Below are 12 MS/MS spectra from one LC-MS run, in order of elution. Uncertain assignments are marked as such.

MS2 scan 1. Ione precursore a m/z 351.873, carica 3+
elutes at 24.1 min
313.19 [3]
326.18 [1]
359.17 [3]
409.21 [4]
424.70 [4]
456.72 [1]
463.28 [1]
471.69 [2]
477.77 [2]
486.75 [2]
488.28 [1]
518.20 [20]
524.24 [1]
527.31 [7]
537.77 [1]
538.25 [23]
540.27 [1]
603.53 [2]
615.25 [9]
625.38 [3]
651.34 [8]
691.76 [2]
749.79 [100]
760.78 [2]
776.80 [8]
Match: no confident match

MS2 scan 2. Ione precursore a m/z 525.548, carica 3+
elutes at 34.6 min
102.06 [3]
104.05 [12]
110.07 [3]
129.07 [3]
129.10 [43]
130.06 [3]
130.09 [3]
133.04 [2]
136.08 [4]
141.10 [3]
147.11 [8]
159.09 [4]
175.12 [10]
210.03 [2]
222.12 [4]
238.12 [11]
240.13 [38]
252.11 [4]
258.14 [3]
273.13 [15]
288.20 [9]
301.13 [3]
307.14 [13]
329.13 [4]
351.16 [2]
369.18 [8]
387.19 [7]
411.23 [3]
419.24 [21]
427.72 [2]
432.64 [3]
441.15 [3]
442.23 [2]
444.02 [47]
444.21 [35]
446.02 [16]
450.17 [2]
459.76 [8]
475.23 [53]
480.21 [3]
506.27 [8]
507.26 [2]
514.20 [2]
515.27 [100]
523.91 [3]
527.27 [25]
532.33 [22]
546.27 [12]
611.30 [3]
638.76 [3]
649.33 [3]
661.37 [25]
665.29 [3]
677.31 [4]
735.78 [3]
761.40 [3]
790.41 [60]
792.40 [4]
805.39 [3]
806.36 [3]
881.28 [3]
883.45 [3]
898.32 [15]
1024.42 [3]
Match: NWNHC[Carbamidomethyl]GEMAPAC[Carbamidomethyl]K
Match confidence: 99%
Alternative assignments: none
Fragment assignments: 102.06 imm. E, 104.05 imm. M, 110.07 imm. H, 129.10 y1-H2O, 130.09 y1-NH3, 133.04 imm. C(cam), 147.11 y1, 159.09 imm. W, 238.12 y4²⁺, 240.13 int APA, 273.13 a2, 301.13 b2, 307.14 y2, 329.13 int PAC[Carbamidomethyl], 441.15 b7-NH3²⁺, 475.23 y4, 546.27 y5, 677.31 y6, 806.36 y7, 881.28 b7-NH3, 898.32 b7

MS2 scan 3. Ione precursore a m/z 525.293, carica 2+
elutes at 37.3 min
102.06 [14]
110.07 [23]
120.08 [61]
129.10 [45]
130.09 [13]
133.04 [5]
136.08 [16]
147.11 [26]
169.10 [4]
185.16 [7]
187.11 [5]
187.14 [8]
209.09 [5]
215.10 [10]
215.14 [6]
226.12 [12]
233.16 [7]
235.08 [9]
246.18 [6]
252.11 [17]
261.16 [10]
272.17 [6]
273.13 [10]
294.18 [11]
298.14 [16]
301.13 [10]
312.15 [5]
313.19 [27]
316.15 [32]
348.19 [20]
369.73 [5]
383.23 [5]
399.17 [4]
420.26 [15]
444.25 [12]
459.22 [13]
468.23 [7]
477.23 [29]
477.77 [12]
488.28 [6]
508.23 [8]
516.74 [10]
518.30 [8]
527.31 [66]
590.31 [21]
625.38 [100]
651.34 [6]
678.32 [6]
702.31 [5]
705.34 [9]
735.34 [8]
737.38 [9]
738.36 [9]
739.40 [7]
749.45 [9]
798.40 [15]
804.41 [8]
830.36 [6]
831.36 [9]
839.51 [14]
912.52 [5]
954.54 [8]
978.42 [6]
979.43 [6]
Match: HYYAVAVVK
Match confidence: 80%
Alternative assignments: none
Fragment assignments: 110.07 imm. H, 129.10 y1-H2O, 130.09 y1-NH3, 136.08 imm. Y, 147.11 y1, 246.18 y2, 273.13 a2, 301.13 b2, 705.34 b6, 749.45 y7, 804.41 b7, 912.52 y8

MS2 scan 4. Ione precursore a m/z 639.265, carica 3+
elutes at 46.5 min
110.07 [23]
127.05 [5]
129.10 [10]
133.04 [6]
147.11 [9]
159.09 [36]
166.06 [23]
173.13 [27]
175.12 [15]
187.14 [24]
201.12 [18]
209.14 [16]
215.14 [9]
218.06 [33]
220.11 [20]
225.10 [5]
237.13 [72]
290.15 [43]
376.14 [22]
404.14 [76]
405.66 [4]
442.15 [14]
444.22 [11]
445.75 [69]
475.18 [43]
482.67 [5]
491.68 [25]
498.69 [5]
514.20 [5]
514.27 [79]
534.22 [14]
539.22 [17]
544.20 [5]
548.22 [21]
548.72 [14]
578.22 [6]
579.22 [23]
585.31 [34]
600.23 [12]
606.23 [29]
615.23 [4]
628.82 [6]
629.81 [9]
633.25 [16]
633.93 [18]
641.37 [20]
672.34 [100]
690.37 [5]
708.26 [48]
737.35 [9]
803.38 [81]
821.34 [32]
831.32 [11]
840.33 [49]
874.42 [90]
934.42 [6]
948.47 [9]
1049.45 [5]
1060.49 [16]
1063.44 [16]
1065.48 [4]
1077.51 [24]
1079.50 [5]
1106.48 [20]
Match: VHTECCHGDLLECADDR
Match confidence: 99%
Alternative assignments: none
Fragment assignments: 110.07 imm. H, 175.12 y1, 209.14 a2, 237.13 b2, 290.15 y2, 405.66 b7²⁺, 482.67 b9-H2O²⁺, 491.68 b9²⁺, 539.22 b10-H2O²⁺, 548.22 b10²⁺, 579.22 y5, 606.23 y16³⁺, 633.25 precursor-H2O³⁺, 708.26 y6, 821.34 y7, 831.32 y15-H2O²⁺, 840.33 y15²⁺, 934.42 y8, 1049.45 y9, 1106.48 y10

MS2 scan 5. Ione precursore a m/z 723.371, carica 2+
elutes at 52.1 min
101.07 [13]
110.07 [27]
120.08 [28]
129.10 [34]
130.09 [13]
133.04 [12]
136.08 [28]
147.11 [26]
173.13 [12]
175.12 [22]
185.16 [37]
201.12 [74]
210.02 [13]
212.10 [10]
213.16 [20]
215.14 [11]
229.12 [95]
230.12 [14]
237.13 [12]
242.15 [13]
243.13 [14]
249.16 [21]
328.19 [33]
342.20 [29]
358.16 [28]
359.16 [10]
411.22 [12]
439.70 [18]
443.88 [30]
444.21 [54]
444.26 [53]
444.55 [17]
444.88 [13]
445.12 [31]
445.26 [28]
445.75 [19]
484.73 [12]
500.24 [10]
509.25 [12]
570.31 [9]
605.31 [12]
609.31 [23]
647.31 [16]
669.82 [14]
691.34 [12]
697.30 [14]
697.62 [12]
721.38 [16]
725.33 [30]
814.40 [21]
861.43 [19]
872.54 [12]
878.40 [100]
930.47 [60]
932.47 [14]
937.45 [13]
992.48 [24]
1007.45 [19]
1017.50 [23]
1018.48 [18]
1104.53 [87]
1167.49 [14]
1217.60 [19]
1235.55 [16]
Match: DLISSPDIHGTYK
Match confidence: 99%
Alternative assignments: none
Fragment assignments: 110.07 imm. H, 129.10 y1-H2O, 130.09 y1-NH3, 136.08 imm. Y, 147.11 y1, 201.12 a2, 229.12 b2, 342.20 b3, 411.22 y3, 500.24 y9-H2O²⁺, 509.25 y9²⁺, 605.31 y5, 609.31 y11²⁺, 930.47 y8, 1017.50 y9, 1104.53 y10, 1217.60 y11

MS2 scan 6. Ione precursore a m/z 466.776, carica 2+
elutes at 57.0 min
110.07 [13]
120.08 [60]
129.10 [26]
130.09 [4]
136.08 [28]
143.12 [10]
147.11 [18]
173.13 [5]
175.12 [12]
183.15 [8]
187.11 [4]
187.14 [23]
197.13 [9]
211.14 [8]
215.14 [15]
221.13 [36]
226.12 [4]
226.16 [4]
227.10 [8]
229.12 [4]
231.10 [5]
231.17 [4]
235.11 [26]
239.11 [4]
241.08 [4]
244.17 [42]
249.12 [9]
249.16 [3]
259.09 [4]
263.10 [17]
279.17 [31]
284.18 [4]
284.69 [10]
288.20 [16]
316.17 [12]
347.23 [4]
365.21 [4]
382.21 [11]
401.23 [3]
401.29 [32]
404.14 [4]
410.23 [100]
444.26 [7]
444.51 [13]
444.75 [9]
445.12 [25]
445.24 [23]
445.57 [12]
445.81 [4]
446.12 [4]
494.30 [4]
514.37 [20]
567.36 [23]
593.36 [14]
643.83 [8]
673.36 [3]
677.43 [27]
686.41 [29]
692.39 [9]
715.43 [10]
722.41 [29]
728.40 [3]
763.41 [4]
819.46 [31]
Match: LPEVFLSK
Match confidence: 99%
Alternative assignments: none
Fragment assignments: 120.08 imm. F, 129.10 y1-H2O, 130.09 y1-NH3, 147.11 y1, 183.15 a2, 211.14 b2, 347.23 y3, 410.23 y7²⁺, 494.30 y4, 593.36 y5, 673.36 int PEVFLS, 722.41 y6, 819.46 y7

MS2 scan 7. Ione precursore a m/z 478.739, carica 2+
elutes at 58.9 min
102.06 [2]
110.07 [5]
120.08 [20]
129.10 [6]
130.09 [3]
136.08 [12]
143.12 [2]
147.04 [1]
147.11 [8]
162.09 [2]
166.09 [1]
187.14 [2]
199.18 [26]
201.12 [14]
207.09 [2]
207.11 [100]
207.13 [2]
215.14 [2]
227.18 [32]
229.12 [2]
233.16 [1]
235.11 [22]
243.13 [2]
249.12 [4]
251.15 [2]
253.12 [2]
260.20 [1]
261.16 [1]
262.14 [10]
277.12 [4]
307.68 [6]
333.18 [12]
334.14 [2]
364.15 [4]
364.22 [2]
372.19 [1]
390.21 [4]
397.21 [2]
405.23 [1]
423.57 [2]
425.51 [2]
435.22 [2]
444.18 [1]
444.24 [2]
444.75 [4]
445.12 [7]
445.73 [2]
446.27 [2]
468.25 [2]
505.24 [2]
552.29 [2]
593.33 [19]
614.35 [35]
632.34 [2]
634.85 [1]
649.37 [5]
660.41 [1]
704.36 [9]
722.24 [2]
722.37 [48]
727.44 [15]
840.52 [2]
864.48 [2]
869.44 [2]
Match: SFELFADK
Match confidence: 99%
Alternative assignments: none
Fragment assignments: 102.06 imm. E, 120.08 imm. F, 129.10 y1-H2O, 130.09 y1-NH3, 147.11 y1, 207.11 a2, 215.14 int EL-CO, 233.16 int LF-CO, 235.11 b2, 243.13 int EL, 249.12 int FE-CO, 261.16 int LF, 262.14 y2, 277.12 int FE, 333.18 y3, 334.14 int FAD, 364.15 b3, 435.22 y7²⁺, 593.33 y5, 704.36 y6-H2O, 722.37 y6, 869.44 y7

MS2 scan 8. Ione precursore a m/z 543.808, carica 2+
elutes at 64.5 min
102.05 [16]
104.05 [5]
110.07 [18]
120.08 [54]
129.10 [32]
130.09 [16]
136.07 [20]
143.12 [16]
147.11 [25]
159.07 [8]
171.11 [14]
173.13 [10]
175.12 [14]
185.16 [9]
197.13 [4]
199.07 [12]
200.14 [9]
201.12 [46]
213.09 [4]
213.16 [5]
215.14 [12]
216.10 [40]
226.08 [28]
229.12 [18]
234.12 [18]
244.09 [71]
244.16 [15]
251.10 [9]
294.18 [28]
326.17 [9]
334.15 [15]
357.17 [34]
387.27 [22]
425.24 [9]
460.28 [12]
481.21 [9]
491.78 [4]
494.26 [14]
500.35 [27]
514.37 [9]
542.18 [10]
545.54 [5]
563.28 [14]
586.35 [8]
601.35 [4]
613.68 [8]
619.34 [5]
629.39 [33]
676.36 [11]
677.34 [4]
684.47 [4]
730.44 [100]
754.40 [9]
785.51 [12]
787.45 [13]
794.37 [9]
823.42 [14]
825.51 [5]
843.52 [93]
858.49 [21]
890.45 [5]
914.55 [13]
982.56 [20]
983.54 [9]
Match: NELTEILVR
Match confidence: 99%
Alternative assignments: none
Fragment assignments: 102.05 imm. E, 175.12 y1, 216.10 a2, 226.08 b2-H2O, 244.09 b2, 357.17 b3, 387.27 y3, 500.35 y4, 629.39 y5, 730.44 y6, 825.51 y7-H2O, 843.52 y7

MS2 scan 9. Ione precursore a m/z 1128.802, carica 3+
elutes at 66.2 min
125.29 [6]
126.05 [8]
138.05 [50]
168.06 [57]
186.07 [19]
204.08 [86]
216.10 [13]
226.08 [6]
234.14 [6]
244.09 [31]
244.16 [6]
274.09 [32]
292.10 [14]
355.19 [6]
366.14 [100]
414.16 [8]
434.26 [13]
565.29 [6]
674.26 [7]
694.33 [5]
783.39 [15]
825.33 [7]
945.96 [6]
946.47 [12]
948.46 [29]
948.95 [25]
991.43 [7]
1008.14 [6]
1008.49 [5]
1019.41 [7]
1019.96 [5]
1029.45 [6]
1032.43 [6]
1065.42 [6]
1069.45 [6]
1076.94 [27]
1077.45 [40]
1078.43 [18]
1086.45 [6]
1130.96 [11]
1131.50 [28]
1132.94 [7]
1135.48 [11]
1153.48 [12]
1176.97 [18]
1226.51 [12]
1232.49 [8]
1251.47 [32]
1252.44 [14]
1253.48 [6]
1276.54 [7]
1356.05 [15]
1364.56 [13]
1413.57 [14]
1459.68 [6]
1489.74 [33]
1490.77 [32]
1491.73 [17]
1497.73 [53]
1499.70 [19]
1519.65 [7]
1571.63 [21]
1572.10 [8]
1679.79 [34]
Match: NESTQNC[Carbamidomethyl]VVAEPEKMESSISSS[Phospho]SEEMSLSK
Match confidence: 35%
Alternative assignments: NESTQNC[Carbamidomethyl]VVAEPEKMESSISSSS[Phospho]EEMSLSK 25%; NESTQNC[Carbamidomethyl]VVAEPEKMESSISS[Phospho]SSEEMSLSK 20%; NESTQNC[Carbamidomethyl]VVAEPEKMESSIS[Phospho]SSSEEMSLSK 10%
Fragment assignments for the leading candidate: 216.10 a2, 226.08 b2-H2O, 234.14 y2, 244.09 b2, 414.16 b4-H2O, 434.26 y4, 565.29 y5, 674.26 b6, 694.33 y6, 825.33 y15-H2O²⁺, 1019.41 y18-H2O²⁺, 1032.43 b9, 1076.94 y19²⁺, 1077.45 y19²⁺+i, 1086.45 b10-NH3, 1132.94 y20-NH3²⁺, 1153.48 y11-H3PO4, 1176.97 y21²⁺, 1226.51 y22²⁺, 1232.49 b11, 1251.47 y11, 1356.05 y24²⁺, 1364.56 y12

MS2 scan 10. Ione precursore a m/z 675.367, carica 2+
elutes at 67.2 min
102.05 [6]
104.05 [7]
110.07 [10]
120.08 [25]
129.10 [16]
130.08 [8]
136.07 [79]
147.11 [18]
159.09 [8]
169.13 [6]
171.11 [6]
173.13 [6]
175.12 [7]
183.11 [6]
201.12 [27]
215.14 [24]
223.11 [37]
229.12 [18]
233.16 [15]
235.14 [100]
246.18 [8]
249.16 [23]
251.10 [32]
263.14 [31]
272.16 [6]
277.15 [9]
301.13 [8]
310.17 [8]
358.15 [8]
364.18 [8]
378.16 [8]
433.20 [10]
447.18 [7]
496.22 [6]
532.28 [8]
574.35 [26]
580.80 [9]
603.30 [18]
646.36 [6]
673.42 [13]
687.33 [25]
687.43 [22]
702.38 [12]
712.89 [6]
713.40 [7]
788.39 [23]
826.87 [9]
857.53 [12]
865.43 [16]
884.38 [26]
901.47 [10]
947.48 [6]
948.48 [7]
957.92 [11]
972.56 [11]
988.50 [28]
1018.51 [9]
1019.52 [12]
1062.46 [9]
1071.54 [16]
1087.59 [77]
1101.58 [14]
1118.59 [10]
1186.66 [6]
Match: YVDDGLISLQVK
Match confidence: 99%
Alternative assignments: none
Fragment assignments: 129.10 y1-H2O, 130.08 y1-NH3, 136.07 imm. Y, 147.11 y1, 235.14 a2, 246.18 y2, 263.14 b2, 378.16 b3, 574.35 y5, 687.43 y6, 857.53 y8, 972.56 y9, 1087.59 y10, 1186.66 y11

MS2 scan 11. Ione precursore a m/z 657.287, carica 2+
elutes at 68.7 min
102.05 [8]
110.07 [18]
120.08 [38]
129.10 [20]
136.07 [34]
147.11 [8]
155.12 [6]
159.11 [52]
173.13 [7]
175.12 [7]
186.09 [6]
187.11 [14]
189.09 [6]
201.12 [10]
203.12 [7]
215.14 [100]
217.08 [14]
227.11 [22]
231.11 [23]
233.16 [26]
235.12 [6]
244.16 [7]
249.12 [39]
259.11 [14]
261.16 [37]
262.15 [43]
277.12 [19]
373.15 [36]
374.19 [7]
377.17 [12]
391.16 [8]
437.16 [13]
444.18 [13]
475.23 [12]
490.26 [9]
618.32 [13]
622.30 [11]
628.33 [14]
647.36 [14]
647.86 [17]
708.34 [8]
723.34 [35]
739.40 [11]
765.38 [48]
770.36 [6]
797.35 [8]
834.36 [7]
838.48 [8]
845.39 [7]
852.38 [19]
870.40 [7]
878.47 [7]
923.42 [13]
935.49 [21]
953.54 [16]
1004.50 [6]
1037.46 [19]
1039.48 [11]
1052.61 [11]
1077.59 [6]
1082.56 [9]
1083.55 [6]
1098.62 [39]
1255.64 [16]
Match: EFNAETFTFHA
Match confidence: 99%
Alternative assignments: none
Fragment assignments: 102.05 a1, 110.07 imm. H, 120.08 imm. F, 227.11 y2, 249.12 a2, 259.11 b2-H2O, 277.12 b2, 373.15 b3-H2O, 391.16 b3, 444.18 b4-H2O, 475.23 y4, 622.30 y5, 723.34 y6, 834.36 y7-H2O, 852.38 y7, 923.42 y8, 1037.46 y9

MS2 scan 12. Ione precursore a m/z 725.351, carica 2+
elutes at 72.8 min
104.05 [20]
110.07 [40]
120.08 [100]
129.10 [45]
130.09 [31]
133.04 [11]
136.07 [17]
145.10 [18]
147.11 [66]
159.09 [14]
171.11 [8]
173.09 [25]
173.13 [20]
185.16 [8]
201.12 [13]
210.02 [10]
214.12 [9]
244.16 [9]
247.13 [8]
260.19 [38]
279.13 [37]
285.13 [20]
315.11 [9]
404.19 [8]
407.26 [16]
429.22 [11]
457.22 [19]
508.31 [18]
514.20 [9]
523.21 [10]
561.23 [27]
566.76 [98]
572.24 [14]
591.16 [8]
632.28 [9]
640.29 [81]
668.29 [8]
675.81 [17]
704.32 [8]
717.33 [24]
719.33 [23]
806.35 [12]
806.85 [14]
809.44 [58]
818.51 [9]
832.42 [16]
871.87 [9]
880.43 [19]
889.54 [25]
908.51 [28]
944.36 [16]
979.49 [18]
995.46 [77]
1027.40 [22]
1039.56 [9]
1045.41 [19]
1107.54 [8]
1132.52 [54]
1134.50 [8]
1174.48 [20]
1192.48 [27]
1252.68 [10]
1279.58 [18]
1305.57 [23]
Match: GGVEQFISDIC[Carbamidomethyl]PK
Match confidence: 99%
Alternative assignments: none
Fragment assignments: 120.08 imm. F, 129.10 y1-H2O, 130.09 y1-NH3, 133.04 imm. C(cam), 147.11 y1, 214.12 b3, 244.16 y2, 404.19 y3, 719.33 y6, 832.42 y7, 979.49 y8, 1107.54 y9

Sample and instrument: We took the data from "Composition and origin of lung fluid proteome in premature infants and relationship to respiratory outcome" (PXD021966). The sample comes from Homo sapiens. Recorded for this sample: material: tracheal aspirate; clinical group: intubated premature infant with lung injury. Cleavage enzyme: trypsin. Spectra were recorded on Q Exactive using HCD fragmentation.